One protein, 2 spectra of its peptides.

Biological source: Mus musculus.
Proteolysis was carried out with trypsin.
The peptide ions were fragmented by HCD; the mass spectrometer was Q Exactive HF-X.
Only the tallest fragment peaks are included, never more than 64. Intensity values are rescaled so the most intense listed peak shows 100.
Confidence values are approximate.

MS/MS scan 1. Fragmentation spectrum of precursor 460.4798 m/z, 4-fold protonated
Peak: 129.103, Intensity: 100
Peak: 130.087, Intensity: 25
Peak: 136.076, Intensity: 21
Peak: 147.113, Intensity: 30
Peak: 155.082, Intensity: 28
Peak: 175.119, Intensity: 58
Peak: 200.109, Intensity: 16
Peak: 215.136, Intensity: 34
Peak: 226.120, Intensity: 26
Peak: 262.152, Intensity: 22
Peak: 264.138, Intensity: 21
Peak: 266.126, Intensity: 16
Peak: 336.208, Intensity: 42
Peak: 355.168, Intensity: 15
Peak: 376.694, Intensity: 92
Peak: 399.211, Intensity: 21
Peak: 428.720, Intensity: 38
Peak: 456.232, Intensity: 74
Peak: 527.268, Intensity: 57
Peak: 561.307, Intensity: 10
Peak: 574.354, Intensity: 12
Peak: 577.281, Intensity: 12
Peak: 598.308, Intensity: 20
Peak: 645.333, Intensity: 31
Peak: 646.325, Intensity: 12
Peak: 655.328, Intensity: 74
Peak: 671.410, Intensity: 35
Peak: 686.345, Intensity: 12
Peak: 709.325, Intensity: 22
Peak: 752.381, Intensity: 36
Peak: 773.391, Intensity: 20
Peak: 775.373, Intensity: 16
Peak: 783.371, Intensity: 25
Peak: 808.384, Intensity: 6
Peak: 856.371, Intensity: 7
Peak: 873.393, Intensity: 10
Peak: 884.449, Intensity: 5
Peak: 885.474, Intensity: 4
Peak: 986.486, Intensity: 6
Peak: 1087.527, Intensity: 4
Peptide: KEKDQDELTPGAAGHSR - 99%
Assignments: 155.082 [internal-PG]; 175.119 [y1]; 200.109 [y3 2+]; 226.120 [internal-PGA]; 262.152 [y2]; 264.138 [y5 2+]; 266.126 [internal-AGH]; 376.694 [y8 2+]; 399.211 [y3]; 456.232 [y4]; 527.268 [y5]; 598.308 [y6]; 655.328 [y7]; 752.381 [y8]; 856.371 [b7-NH3]; 873.393 [b7]; 986.486 [b8]; 1087.527 [b9]

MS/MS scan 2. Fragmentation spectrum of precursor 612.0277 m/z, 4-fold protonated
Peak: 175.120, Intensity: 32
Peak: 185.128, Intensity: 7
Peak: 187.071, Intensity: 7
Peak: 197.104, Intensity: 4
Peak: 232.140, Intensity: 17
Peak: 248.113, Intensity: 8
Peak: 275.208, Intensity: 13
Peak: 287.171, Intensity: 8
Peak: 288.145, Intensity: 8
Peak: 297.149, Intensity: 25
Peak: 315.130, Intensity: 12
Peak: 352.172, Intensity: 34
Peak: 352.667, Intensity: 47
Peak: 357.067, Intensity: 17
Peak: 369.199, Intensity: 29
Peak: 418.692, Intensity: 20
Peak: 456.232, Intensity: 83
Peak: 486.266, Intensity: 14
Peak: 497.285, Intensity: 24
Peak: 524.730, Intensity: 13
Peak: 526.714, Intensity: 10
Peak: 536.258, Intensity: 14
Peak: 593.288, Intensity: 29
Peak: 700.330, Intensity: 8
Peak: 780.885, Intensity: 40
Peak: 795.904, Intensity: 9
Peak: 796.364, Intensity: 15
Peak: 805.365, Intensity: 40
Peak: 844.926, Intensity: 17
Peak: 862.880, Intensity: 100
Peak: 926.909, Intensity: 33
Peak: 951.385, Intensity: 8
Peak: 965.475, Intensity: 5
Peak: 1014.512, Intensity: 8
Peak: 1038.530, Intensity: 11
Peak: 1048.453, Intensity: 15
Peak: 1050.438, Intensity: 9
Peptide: TRVEERDGQYYPDDQHSHGR - 99%
Assignments: 175.120 [y1]; 232.140 [y2]; 288.145 [y5-H2O 2+]; 297.149 [y5 2+]; 352.172 [y3-NH3]; 352.667 [y6-NH3 2+]; 369.199 [y3]; 418.692 [y7 2+]; 456.232 [y4]; 486.266 [b4]; 524.730 [y9 2+]; 536.258 [b9 2+]; 593.288 [y5]; 796.364 [b13-H2O 2+]; 805.365 [b13 2+]; 862.880 [b14 2+]; 926.909 [b15 2+]; 1048.453 [y9]

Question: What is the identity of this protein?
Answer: Scaffold attachment factor B2 (Safb2, Q80YR5).

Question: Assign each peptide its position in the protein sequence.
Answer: KEKDQDELTPGAAGHSR (585-601), TRVEERDGQYYPDDQHSHGR (831-850).

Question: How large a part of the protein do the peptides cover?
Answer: Covered: 37 of 991 residues = 4%.